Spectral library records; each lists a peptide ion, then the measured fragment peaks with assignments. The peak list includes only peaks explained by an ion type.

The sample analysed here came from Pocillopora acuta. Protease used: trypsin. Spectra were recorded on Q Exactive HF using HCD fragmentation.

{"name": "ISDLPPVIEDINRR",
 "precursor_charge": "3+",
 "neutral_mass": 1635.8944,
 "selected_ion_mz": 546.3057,
 "data": {"173.128": [318, "a2"], "175.119": [391, "y1"], "183.112": [85, "b2-H2O"], "201.123": [374, "b2"], "294.181": [79, "internal-PPV"], "298.140": [167, "b3-H2O"], "316.149": [235, "b3"], "556.312": [257, "y9^2+"], "558.345": [107, "y4"], "596.327": [255, "y10-NH3^2+"], "604.841": [999, "y10^2+"], "651.335": [82, "internal-PPVIED"], "661.383": [518, "y11^2+"], "673.368": [83, "y5"], "718.894": [320, "y12^2+"], "762.413": [632, "y13^2+"]}}
Assignment confidence: near certain, 99%

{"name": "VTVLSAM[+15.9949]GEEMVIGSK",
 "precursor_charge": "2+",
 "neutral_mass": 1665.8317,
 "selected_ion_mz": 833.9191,
 "data": {"129.102": [999, "y1-H2O"], "130.086": [131, "y1-NH3"], "147.113": [214, "y1"], "173.129": [217, "a2"], "183.113": [298, "b2-H2O"], "201.123": [487, "b2"], "282.181": [654, "b3-H2O"], "291.166": [265, "y3"], "300.192": [148, "b3"], "404.251": [222, "y4"], "763.397": [104, "y7"], "892.453": [156, "y8"], "949.467": [316, "y9"], "1096.494": [171, "y10"], "1103.547": [110, "y11-CH4SO"], "1167.540": [161, "y11"], "1190.577": [198, "y12-CH4SO"], "1254.570": [288, "y12"], "1367.656": [99, "y13"]}}
Assignment confidence: near certain, 99%